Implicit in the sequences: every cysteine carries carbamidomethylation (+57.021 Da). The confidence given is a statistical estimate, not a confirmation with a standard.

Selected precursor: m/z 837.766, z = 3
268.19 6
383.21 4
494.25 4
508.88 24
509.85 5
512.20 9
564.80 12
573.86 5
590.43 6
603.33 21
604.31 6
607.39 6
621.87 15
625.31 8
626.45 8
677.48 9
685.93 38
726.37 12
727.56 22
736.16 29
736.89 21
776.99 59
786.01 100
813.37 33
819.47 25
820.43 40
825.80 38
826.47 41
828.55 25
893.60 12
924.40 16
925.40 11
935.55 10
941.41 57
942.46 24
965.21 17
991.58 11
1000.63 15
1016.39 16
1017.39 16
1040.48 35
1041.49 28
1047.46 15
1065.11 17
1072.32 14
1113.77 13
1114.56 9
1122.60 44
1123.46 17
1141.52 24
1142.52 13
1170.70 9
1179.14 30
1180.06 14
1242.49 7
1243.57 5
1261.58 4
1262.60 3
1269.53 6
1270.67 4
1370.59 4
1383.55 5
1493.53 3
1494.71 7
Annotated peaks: 268.19 [y2 +IK(+8.01)], 383.21 [y3 +D], 512.20 [y4 +E], 625.31 [y5 +I], 726.37 [y6 +T], 813.37 [y7 +S], 941.41 [y8 +Q], 1040.48 [y9 +V], 1141.52 [y10 +T], 1269.53 [y11 +Q], 1383.55 [y12 +N], 564.80 [b9^2+], 1242.49 [b10 +N], 621.87 [b10^2+], 1370.59 [b11 +Q], 685.93 [b11^2+], 786.01 [b13^2+ +TV], 893.60 [b15^2+ +QS], 1000.63 [b17^2+ +TI], 1065.11 [b18^2+ +E], 1122.60 [b19^2+ +D], 1179.14 [b20^2+ +I], 494.25 [y4-H2O], 924.40 [y8-NH3], 626.45 [y11-H2O^2+], 727.56 [b12-H2O^2+], 776.99 [b13-H2O^2+], 991.58 [b17-H2O^2+], 736.16 [b12^2+ or b6-H2O], 925.40 [y8-NH3 iso1], 942.46 [y8 iso1], 1041.49 [y9 iso1], 1142.52 [y10 iso1], 1243.57 [b10 iso1], 1270.67 [y11 iso1]
Best match: K(+8.01)HFGEFFNLNQTVQSTIEDIK(+8.01) (very high, 99%)
Modified residues: a heavy SILAC label on K1 and a heavy SILAC label on K21; Molecular formula: C101[13C]12H171N25[15N]4O35; Monoisotopic mass: 2510.2776 Da; Explained intensity: 63%; From protein: Interferon-induced GTP-binding protein Mx2 (MX2, P20592); Location: 537-557; Taxon: Homo sapiens; Precursor neutral mass: 2510.276 Da

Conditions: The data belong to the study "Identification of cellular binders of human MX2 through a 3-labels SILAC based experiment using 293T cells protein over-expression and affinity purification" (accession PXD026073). organism=Homo sapiens. Digestion of the proteins employed trypsin. The peptides were measured on LTQ Orbitrap Velos. Fragment masses are of low resolution, good to about 0.5 m/z.